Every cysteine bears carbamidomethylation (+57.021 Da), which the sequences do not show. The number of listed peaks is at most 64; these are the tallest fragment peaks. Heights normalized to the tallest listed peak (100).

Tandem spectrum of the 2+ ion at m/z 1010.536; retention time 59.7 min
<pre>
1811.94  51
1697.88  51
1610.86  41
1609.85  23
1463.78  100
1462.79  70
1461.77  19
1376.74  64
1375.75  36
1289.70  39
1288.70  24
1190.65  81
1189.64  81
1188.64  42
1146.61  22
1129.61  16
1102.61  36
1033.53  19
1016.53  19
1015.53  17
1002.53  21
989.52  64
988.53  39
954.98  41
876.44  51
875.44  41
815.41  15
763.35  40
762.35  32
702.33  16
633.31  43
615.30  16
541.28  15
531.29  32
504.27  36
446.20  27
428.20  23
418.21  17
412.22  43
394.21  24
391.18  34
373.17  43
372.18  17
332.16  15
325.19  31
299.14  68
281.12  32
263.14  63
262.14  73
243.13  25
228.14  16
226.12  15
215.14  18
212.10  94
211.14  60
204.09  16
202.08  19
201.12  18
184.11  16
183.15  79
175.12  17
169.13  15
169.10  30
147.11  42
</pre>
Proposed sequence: LPNSFSSVSILLEEIEDK (high)
Modifications: none
Theoretical neutral mass: 2019.0412 Da
Source protein: Apolipophorins (Q9U943)
Position in protein: 2191-2208
Residues the ladder does not order: L1-P2, S6-V8, S9-I10
Explained peaks: {"y1+": 147.11, "a2+": 183.15, "b2+": 211.14, "y2+": 262.14, "int(PNS-H2O)": 281.12, "int(PNS)": 299.14, "b3+": 325.19, "int(LEE)": 372.18, "y3-H2O+": 373.17, "y3+": 391.18, "b4-H2O+": 394.21, "b4+": 412.22, "int(PNSF)": 446.20, "y4+": 504.27, "b5-H2O+": 541.28, "y5-H2O+": 615.30, "y5+": 633.31, "y6+": 762.35, "y7+": 875.44, "y8+": 988.53, "y10+": 1188.64, "y13+": 1461.77}

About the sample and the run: Sample conditions: material: dried whole insect powder. Digest: trypsin. For these measurements the instrument was Q Exactive HF.